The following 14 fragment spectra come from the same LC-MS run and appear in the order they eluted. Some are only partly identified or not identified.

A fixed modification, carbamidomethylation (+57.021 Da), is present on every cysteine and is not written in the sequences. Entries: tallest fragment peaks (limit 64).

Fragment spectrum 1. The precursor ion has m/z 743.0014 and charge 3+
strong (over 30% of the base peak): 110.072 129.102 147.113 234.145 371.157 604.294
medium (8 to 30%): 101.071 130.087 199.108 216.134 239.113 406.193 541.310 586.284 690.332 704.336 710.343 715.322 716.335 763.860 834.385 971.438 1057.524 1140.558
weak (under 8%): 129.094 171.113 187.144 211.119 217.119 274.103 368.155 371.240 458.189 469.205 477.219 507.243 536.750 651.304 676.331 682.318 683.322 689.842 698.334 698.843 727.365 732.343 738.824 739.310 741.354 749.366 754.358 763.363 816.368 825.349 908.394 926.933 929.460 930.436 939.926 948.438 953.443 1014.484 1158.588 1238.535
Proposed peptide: LTRTS[Phospho]GETTQTHTEPTGDSK (moderate, 65%) / LTRT[Phospho]SGETTQTHTEPTGDSK (very low, 30%)
The fragments leave the site open.
Protein's organism: Homo sapiens
Identified fragments (top candidate): y1 at 147.113 | y2 at 234.145 | y4 at 406.193 | y5 at 507.243 | y6 at 604.294 | y8 at 834.385 | y9 at 971.438 | y10^2 at 536.750 | y12^2 at 651.304 | b3 at 371.240 | b7 at 825.349 | y1-H2O at 129.102 | y1-NH3 at 130.087 | y2-H2O at 216.134 | y2-NH3 at 217.119 | y6-H2O at 586.284 | y7-H2O at 715.322 | y8-H2O at 816.368 | y9-H2O^2 at 477.219 | b5-H3PO4 at 541.310 | b8-H2O at 908.394 | b10-H3PO4 at 1057.524 | b11-H2O at 1238.535 | b13-H3PO4^2 at 698.843 | b13-H2O^2 at 738.824 | b14-H3PO4^2 at 763.363 | b18-H3PO4^2 at 948.438 | a2 at 187.144 | precursor-H3PO4^3 at 710.343 | internal PT-CO at 171.113 | internal PT at 199.108 | internal TH-CO at 211.119 | internal TH at 239.113 | internal TGD at 274.103 | internal HTE at 368.155 | internal PTGD at 371.157 | internal PTGDS at 458.189 | internal THTE at 469.205 | immonium Q at 101.071 | immonium H at 110.072 | b14-H3PO4^2 M+1 at 763.860

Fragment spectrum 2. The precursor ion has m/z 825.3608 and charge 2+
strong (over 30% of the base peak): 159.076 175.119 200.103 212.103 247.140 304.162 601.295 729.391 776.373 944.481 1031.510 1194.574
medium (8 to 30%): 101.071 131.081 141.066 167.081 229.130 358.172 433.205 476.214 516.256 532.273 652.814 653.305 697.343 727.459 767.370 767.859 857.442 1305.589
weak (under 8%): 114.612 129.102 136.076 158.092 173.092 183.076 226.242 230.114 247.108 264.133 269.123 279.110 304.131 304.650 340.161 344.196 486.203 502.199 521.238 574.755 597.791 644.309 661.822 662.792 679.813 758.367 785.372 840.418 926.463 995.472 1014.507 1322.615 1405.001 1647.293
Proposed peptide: GTAQYSSQKS[Phospho]VEER (very high, 99%)
Modified residues: phosphorylation on S10
Elemental formula: C64H105N20O29P
Precursor mass error: -1.4 ppm
Bonds covered: 8 of 13
Protein's organism: Homo sapiens
Identified fragments: y1 at 175.119 | y2 at 304.162 | y3 at 433.205 | y4 at 532.273 | b2 at 159.076 | b3 at 230.114 | b4 at 358.172 | b5 at 521.238 | y1-NH3 at 158.092 | y5-H3PO4 at 601.295 | y6-H3PO4 at 729.391 | y7-H3PO4 at 857.442 | y8-H3PO4 at 944.481 | y9-H3PO4 at 1031.510 | y9-H3PO4^2 at 516.256 | y10-H3PO4 at 1194.574 | y10-H3PO4^2 at 597.791 | y11-H3PO4^2 at 661.822 | y12-H3PO4^2 at 697.343 | b2-H2O at 141.066 | b3-H2O at 212.103 | b4-H2O at 340.161 | a2 at 131.081 | precursor-H3PO4^2 at 776.373 | internal TA at 173.092 | internal AQ at 200.103 | internal SQK at 344.196 | immonium Q at 101.071 | immonium Y at 136.076

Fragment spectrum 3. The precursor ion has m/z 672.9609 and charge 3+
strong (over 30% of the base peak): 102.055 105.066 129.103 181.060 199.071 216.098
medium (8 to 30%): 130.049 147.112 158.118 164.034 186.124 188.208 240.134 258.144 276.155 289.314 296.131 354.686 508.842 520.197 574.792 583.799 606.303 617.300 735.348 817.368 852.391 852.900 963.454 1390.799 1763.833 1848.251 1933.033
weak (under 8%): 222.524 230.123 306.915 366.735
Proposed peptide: SQVS[Phospho]EEEGKEVESDKEK (high, 90%)
Modified residues: phosphorylation on S4
Elemental formula: C78H130N21O39P
Precursor mass error: +1.8 ppm
Bonds covered: 7 of 16
Protein's organism: Homo sapiens
Identified fragments: y1 at 147.112 | y2 at 276.155 | y5 at 606.303 | y6 at 735.348 | y8 at 963.454 | y10^2 at 574.792 | b2 at 216.098 | y1-H2O at 129.103 | y2-H2O at 258.144 | y15-H3PO4^2 at 852.391 | b2-NH3 at 199.071 | immonium E at 102.055 | y15-H3PO4^2 M+1 at 852.900

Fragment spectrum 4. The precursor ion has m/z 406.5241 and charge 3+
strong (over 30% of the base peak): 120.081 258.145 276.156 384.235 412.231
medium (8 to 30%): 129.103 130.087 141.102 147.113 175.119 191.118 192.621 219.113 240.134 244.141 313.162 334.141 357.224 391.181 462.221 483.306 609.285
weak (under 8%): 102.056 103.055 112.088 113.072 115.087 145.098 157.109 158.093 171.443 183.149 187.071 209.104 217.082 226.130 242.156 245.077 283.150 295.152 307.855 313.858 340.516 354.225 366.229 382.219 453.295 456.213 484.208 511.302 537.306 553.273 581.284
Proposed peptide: RSS[Phospho]VVFADEK (moderate, 80%) / RS[Phospho]SVVFADEK (very low, 20%)
The fragments leave the site open.
Protein's organism: Homo sapiens
Identified fragments (top candidate): y1 at 147.113 | y2 at 276.156 | y3 at 391.181 | y4 at 462.221 | b2 at 244.141 | y1-H2O at 129.103 | y1-NH3 at 130.087 | y2-H2O at 258.145 | b2-H2O at 226.130 | b3-H3PO4 at 313.162 | b4-H3PO4 at 412.231 | b5-H3PO4 at 511.302 | precursor^2 at 609.285 | internal AD at 187.071 | internal FA-CO at 191.118 | internal DE-CO at 217.082 | internal FA at 219.113 | internal DE at 245.077 | internal FAD at 334.141 | immonium E at 102.056 | immonium R-NH3 at 112.088 | immonium F at 120.081

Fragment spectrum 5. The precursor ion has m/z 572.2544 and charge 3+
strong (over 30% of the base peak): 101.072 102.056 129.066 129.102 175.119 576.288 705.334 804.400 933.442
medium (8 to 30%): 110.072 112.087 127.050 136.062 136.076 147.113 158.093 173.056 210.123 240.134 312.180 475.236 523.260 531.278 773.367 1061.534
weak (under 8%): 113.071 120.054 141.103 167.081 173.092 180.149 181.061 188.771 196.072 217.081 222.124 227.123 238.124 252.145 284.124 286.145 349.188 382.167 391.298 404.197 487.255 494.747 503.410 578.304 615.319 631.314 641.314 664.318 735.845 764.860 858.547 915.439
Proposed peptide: AGDGSS[Phospho]VKEVETYHR (high, 85%) / AGDGS[Phospho]SVKEVETYHR (very low, 10%)
The fragments leave the site open.
Modified residues: phosphorylation on S6
Elemental formula: C68H108N21O29P
Precursor mass error: +3.2 ppm
Bonds covered: 9 of 14
Protein's organism: Homo sapiens
Identified fragments (top candidate): y1 at 175.119 | y2 at 312.180 | y3 at 475.236 | y3^2 at 238.124 | y4 at 576.288 | y5 at 705.334 | y6 at 804.400 | y7 at 933.442 | y8 at 1061.534 | y8^2 at 531.278 | b2 at 129.066 | y1-NH3 at 158.093 | y7-H2O at 915.439 | y10-H3PO4^2 at 615.319 | y14-H3PO4^2 at 773.367 | a2 at 101.072 | internal GD at 173.056 | immonium E at 102.056 | immonium H at 110.072 | immonium R-NH3 at 112.087 | immonium Y at 136.076

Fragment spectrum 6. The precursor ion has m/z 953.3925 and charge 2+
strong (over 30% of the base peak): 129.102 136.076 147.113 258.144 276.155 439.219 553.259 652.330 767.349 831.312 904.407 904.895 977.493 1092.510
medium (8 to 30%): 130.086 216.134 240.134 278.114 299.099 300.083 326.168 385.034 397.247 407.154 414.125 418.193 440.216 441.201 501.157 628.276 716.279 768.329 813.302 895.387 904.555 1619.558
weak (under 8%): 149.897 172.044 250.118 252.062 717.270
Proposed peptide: GGSDDS[Phospho]SKDPIDVNYEK (low, 45%) / GGSDDSS[Phospho]KDPIDVNYEK (very low, 35%) / GGS[Phospho]DDSSKDPIDVNYEK (very low, 20%)
The fragments leave the site open.
Protein's organism: Homo sapiens
Identified fragments (top candidate): y1 at 147.113 | y2 at 276.155 | y3 at 439.219 | y4 at 553.259 | y5 at 652.330 | y6 at 767.349 | y8 at 977.493 | y9 at 1092.510 | y1-H2O at 129.102 | y1-NH3 at 130.086 | y2-H2O at 258.144 | b4-H2O at 299.099 | b5-H2O at 414.125 | b6-H3PO4 at 501.157 | b8-H3PO4 at 716.279 | b9-H3PO4 at 831.312 | b13-H3PO4^2 at 628.276 | precursor-H3PO4^2 at 904.407 | internal SK at 216.134 | internal NY-CO at 250.118 | internal NY at 278.114 | internal DPI at 326.168 | internal NYE at 407.154 | immonium Y at 136.076

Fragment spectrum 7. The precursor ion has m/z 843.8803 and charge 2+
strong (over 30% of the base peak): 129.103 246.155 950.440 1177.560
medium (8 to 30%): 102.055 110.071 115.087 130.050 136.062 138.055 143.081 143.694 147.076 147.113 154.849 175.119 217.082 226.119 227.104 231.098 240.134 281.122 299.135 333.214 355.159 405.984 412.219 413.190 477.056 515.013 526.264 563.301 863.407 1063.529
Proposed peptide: AAS[Phospho]SLNLSNGETESVK (low, 60%) / AASS[Phospho]LNLSNGETESVK (very low, 35%)
The fragments leave the site open.
Protein's organism: Homo sapiens
Identified fragments (top candidate): y1 at 147.113 | y3 at 333.214 | y5 at 563.301 | y8 at 863.407 | y9 at 950.440 | y10 at 1063.529 | y11 at 1177.560 | b2 at 143.081 | y1-H2O at 129.103 | b4-H3PO4 at 299.135 | b5-H3PO4 at 412.219 | b6-H3PO4 at 526.264 | a2 at 115.087 | immonium E at 102.055

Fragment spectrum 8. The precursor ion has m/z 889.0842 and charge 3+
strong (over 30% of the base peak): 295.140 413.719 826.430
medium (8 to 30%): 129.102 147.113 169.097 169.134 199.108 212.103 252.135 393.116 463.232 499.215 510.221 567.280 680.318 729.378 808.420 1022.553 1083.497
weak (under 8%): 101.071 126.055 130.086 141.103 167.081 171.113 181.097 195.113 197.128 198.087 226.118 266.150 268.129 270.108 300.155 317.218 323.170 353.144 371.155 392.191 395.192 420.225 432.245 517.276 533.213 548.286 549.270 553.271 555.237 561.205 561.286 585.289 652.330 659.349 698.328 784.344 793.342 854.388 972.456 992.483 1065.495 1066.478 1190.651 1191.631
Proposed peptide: TPTPSTPGDTQPNT[Phospho]PAPVPPAEDGIK (very high, 98%)
Modified residues: phosphorylation on T14
Elemental formula: C112H178N29O44P
Precursor mass error: -0.5 ppm
Bonds covered: 13 of 25
Protein's organism: Homo sapiens
Identified fragments: y1 at 147.113 | y3 at 317.218 | y4 at 432.245 | y5 at 561.286 | y7 at 729.378 | y8 at 826.430 | y8^2 at 413.719 | y10 at 1022.553 | y12 at 1190.651 | b2 at 199.108 | b3 at 300.155 | b6 at 585.289 | b9 at 854.388 | b11 at 1083.497 | y1-H2O at 129.102 | y1-NH3 at 130.086 | y8-H2O at 808.420 | b2-H2O at 181.097 | b6-H2O at 567.280 | b11-NH3 at 1066.478 | a2 at 171.113 | internal PA-CO at 141.103 | internal PA at 169.097 | internal PV-CO at 169.134 | internal PP at 195.113 | internal PV at 197.128 | internal PN at 212.103 | internal QP at 226.118 | internal PAP at 266.150 | internal PGD at 270.108 | internal TPGD at 371.155 | internal PNT[Phospho] at 393.116 | internal PPAE at 395.192 | internal PGDTQ at 499.215 | internal PPAED at 510.221 | internal PSTPGD at 555.237 | internal PNT[Phospho]PA at 561.205 | immonium Q at 101.071

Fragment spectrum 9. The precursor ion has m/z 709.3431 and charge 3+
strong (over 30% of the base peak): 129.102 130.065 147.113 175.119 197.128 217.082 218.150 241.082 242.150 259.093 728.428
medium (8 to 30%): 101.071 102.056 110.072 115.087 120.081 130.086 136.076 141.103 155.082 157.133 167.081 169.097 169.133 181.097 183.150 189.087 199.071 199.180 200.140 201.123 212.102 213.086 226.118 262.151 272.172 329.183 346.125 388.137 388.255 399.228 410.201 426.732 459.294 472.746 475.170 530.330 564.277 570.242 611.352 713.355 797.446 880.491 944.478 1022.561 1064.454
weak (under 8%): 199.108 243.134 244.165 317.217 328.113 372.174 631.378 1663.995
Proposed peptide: GAILSEEELAAM[Oxidation]S[Phospho]PTAAAVAK (very high, 99%)
Modified residues: oxidation on M12 and phosphorylation on S13
Elemental formula: C87H149N22O35PS
Precursor mass error: +2.9 ppm
Bonds covered: 9 of 20
Protein's organism: Homo sapiens
Identified fragments: y1 at 147.113 | y2 at 218.150 | y3 at 317.217 | y4 at 388.255 | y5 at 459.294 | y6 at 530.330 | y7 at 631.378 | y8 at 728.428 | b3 at 242.150 | y1-H2O at 129.102 | y1-NH3 at 130.086 | y2-H2O at 200.140 | y2-NH3 at 201.123 | y9-H3PO4 at 797.446 | y9-H3PO4^2 at 399.228 | y10-H3PO4 at 944.478 | y10-H3PO4^2 at 472.746 | a2 at 101.071 | internal SEE-H2O at 328.113 | internal SEE at 346.125 | internal EEL at 372.174 | internal EEE at 388.137 | internal SEEE at 475.170 | immonium E at 102.056

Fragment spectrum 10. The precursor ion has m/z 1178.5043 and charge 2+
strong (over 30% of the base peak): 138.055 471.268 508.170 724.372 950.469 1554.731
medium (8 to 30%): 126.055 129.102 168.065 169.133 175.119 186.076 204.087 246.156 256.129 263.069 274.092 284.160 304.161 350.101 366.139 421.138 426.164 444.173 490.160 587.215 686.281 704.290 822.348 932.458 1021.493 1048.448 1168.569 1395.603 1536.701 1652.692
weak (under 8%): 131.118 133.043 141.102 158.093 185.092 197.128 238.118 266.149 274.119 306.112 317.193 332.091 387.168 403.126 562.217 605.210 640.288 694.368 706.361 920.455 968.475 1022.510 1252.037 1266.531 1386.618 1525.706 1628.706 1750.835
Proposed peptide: SAM[Oxidation]DSPVPASMFAPEPSS[Phospho]PGAAR (high, 90%) / SAM[Oxidation]DSPVPASMFAPEPS[Phospho]SPGAAR (very low, 5%)
The fragments leave the site open.
Modified residues: oxidation on M3 and phosphorylation on S18
Elemental formula: C96H151N26O37PS2
Precursor mass error: +1.2 ppm
Bonds covered: 10 of 22
Protein's organism: Homo sapiens
Identified fragments (top candidate): y1 at 175.119 | y2 at 246.156 | y3 at 317.193 | y5 at 471.268 | y8 at 822.348 | y10 at 1048.448 | b3 at 306.112 | b4 at 421.138 | b5 at 508.170 | b7 at 704.290 | y1-NH3 at 158.093 | y8-H3PO4 at 724.372 | y10-H3PO4 at 950.469 | y11-H3PO4 at 1021.493 | y12-H3PO4 at 1168.569 | y16-H3PO4 at 1554.731 | b4-H2O at 403.126 | b5-CH4SO at 444.173 | b5-H2O at 490.160 | b6-H2O at 587.215 | b7-H2O at 686.281 | internal PV-CO at 169.133 | internal SP at 185.092 | internal PV at 197.128 | internal PAS-H2O at 238.118 | internal PAS at 256.129 | internal M[Oxidation]D at 263.069 | internal SPV-H2O at 266.149 | internal SPV at 284.160 | internal M[Oxidation]DS-H2O at 332.091 | internal M[Oxidation]DS at 350.101 | internal PASM at 387.168

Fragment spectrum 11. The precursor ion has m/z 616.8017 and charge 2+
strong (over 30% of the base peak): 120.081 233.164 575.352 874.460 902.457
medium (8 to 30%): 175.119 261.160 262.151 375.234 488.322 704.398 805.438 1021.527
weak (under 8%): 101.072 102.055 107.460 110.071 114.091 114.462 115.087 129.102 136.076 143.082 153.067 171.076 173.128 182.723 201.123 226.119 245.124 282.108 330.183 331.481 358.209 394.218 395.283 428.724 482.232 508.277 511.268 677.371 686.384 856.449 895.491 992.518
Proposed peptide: IFS[Phospho]TESLLSR (very high, 98%)
Modified residues: phosphorylation on S3
Elemental formula: C51H86N13O20P
Precursor mass error: +3.1 ppm
Bonds covered: 8 of 9
Protein's organism: Homo sapiens
Identified fragments: y1 at 175.119 | y2 at 262.151 | y3 at 375.234 | y4 at 488.322 | y5 at 575.352 | y6 at 704.398 | y7 at 805.438 | b2 at 261.160 | y2-NH3 at 245.124 | y3-NH3 at 358.209 | y6-H2O at 686.384 | y7-H2O^2 at 394.218 | y8-H3PO4 at 874.460 | y9-H3PO4 at 1021.527 | y9-H3PO4^2 at 511.268 | b3-H3PO4 at 330.183 | a2 at 233.164 | internal SL-CO at 173.128 | internal SL at 201.123 | immonium E at 102.055 | immonium F at 120.081

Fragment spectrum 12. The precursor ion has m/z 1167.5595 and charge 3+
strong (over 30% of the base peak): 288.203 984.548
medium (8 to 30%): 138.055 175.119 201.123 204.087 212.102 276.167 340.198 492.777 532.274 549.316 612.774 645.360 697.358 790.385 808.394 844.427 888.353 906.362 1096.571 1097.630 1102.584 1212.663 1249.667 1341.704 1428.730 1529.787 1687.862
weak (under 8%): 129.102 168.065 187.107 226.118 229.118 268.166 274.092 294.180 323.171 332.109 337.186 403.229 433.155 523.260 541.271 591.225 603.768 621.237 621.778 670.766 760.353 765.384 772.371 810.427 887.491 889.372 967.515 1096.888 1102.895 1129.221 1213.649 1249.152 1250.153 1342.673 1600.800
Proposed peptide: EVS[Phospho]SRPST[Phospho]PGLSVVSGISATSEDIPNKIEDLR (very low, 35%) / EVSS[Phospho]RPST[Phospho]PGLSVVSGISATSEDIPNKIEDLR (very low, 20%) / EVS[Phospho]SRPS[Phospho]TPGLSVVSGISATSEDIPNKIEDLR (very low, 10%) / EVSS[Phospho]RPS[Phospho]TPGLSVVSGISATSEDIPNKIEDLR (very low, 5%)
The fragments leave the site open.
Identified fragments (top candidate): y1 at 175.119 | y2 at 288.203 | y3 at 403.229 | y4 at 532.274 | y5 at 645.360 | y7 at 887.491 | y8 at 984.548 | y8^2 at 492.777 | y9 at 1097.630 | y9^2 at 549.316 | y10 at 1212.663 | y11 at 1341.704 | y12 at 1428.730 | y13 at 1529.787 | y13^2 at 765.384 | y14 at 1600.800 | y15 at 1687.862 | y15^2 at 844.427 | y24^2 at 1249.152 | b2 at 229.118 | y8-NH3 at 967.515 | b5-H3PO4 at 541.271 | b5-H2O at 621.237 | b8-H3PO4 at 906.362 | b12-H2O^2 at 670.766 | a2 at 201.123 | internal SV at 187.107 | internal PN at 212.102 | internal PGL at 268.166 | internal SED at 332.109 | internal PNK at 340.198 | internal TSED at 433.155

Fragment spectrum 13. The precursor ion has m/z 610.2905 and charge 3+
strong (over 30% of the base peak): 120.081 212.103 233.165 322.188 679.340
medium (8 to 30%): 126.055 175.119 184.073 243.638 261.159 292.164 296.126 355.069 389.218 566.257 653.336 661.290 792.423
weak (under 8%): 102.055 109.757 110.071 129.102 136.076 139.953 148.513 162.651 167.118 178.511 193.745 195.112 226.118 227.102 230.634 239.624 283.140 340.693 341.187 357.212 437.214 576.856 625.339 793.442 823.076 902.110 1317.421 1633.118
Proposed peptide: LFPNATS[Phospho]PELLEDFR (high, 85%) / LFPNAT[Phospho]SPELLEDFR (very low, 15%)
The fragments leave the site open.
Modified residues: phosphorylation on S7
Elemental formula: C80H122N19O28P
Precursor mass error: +2.9 ppm
Bonds covered: 7 of 14
Protein's organism: Homo sapiens
Identified fragments (top candidate): y1 at 175.119 | y2 at 322.188 | y3 at 437.214 | y4 at 566.257 | y5 at 679.340 | y6 at 792.423 | b2 at 261.159 | a2 at 233.165 | internal PN at 212.103 | internal PE at 227.102 | internal PNA at 283.140 | immonium E at 102.055 | immonium F at 120.081

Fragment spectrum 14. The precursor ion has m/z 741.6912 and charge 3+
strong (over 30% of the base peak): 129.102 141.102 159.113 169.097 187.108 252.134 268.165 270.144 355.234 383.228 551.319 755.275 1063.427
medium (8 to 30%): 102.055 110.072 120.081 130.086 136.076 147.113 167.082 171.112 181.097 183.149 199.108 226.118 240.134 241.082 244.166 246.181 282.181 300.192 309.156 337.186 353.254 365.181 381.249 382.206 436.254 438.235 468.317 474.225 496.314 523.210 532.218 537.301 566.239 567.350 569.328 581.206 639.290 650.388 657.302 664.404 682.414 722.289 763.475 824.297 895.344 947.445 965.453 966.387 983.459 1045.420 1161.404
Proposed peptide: SVLPTAIPAVLPAAS[Phospho]PCSS[Phospho]PK (moderate, 75%) / SVLPTAIPAVLPAAS[Phospho]PCS[Phospho]SPK (very low, 20%)
The fragments leave the site open.
Protein's organism: Homo sapiens
Identified fragments (top candidate): y1 at 147.113 | y2 at 244.166 | y6 at 755.275 | y10 at 1161.404 | y10^2 at 581.206 | b2 at 187.108 | b3 at 300.192 | b6 at 569.328 | b7 at 682.414 | y1-H2O at 129.102 | y1-NH3 at 130.086 | y6-H3PO4 at 657.302 | y7-H3PO4 at 824.297 | y8-H3PO4 at 895.344 | y10-H3PO4 at 1063.427 | y10-H3PO4^2 at 532.218 | b2-H2O at 169.097 | b3-H2O at 282.181 | b6-H2O at 551.319 | b7-H2O at 664.404 | a2 at 159.113 | internal AV at 171.112 | internal PT-H2O at 181.097 | internal PT at 199.108 | internal PAA at 240.134 | internal PTA-H2O at 252.134 | internal PAV at 268.165 | internal PTA at 270.144 | internal IPAV at 381.249 | internal LPTA at 383.228

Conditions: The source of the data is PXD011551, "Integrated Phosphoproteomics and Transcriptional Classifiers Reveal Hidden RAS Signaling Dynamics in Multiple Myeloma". The sample under study is from Homo sapiens. Phosphoproteomics of human multiple myeloma cell lines to study RAS-related signaling. Here two lines, MM.1S and AMO-1, are profiled in three biological replicates each, label-free. Sample conditions: health: multiple myeloma; strain: MM.1S; extract: phosphopeptide enrichment (Fe3+-IMAC). The digestion used trypsin. Fragmentation was carried out by HCD, with Q Exactive Plus as the instrument.